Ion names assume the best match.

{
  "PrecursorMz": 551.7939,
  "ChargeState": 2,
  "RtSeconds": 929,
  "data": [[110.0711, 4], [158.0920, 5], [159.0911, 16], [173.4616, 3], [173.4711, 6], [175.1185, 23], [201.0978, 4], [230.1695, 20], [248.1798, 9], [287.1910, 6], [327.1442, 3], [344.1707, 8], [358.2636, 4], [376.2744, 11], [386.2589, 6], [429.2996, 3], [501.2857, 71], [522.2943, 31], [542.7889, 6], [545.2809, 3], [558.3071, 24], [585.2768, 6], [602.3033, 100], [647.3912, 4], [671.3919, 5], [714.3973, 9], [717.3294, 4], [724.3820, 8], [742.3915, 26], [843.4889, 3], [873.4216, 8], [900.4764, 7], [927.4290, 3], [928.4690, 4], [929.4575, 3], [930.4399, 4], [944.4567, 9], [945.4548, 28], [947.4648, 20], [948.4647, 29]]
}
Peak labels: 602.3033: y5; 501.2857: b3; 742.3915: b6; 558.3071: b4; 175.1185: y1; 230.1695: cleaved tag; 159.0911: imm(W); 714.3973: a6; 344.1707: y2-17; 724.3820: b6-18; 900.4764: a7; 386.2589: b2; 542.7889: p-18^2; 287.1910: b1; 585.2768: y5-17; 158.0920: y1-17; 358.2636: a2; 928.4690: b7; 717.3294: y6; 545.2809: y4
Candidates, best first:
  (+229.16)-GVDGPSWR | 0.99
Modifications: a TMT 6/10/11-plex tag on the N-terminus | Elemental formula: C46[13C]4H76N13[15N]O14 | Error: -3.4 ppm | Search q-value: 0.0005 | Observed mass: 1101.573 Da

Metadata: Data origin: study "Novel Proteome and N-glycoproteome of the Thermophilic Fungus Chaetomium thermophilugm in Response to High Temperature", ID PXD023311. Organism(s): Thermochaetoides thermophila. Sample conditions: strain: CGMCC 3.17990; material: mycelium; medium: CCM medium; time: 3 days growth; temperature: 30, 50 and 55 °C mixed in one TMT set; fraction: 2. The digesting enzyme was trypsin. For these measurements the instrument was Q Exactive Plus and fragmentation was done by HCD.